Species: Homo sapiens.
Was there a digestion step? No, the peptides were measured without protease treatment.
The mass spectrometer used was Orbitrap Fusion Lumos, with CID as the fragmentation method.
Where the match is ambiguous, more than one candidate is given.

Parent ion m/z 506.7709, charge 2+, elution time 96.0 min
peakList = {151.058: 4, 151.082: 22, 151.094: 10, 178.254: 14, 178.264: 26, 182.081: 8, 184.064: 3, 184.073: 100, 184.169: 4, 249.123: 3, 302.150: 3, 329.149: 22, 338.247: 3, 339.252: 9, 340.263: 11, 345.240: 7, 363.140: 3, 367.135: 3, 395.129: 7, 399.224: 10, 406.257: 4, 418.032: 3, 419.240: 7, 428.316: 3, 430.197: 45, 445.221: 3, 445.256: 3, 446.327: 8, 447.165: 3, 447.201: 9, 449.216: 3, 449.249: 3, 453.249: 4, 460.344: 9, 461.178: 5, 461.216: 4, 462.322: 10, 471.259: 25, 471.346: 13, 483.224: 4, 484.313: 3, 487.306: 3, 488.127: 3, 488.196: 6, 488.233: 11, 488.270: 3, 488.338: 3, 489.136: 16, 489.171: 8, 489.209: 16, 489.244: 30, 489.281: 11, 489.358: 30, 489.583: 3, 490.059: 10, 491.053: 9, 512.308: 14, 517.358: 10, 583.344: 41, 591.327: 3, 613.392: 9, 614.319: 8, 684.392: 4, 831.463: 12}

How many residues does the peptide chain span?
The peptide is 9 residues long.

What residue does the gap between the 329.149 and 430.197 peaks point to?
The difference is 101.048, which corresponds to threonine (T), residue mass 101.048.

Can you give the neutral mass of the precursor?
Neutral mass: 1011.527 Da; formula: (m/z − 1.00728) × 2.

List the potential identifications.
GLLDLATFY - 99%

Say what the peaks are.
y3 at 430.197 | b6 at 583.344 | y2 at 329.149 | b5 at 512.308 | b8 at 831.463 | b4 at 399.224 | y5 at 614.319 | y1 at 182.081 | y4-H2O at 483.224 | b7 at 684.392 | a5 at 484.313

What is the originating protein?
RCC1 and BTB domain-containing protein 2 (RCBTB2, O95199), residues 462 to 470.

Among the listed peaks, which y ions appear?
y1, y2, y3 and y5.

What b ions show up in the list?
b4, b5, b6, b7 and b8.

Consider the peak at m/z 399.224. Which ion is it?
m/z 399.224 is identified as b4, representing the first 4 residues (GLLD), charge 1+.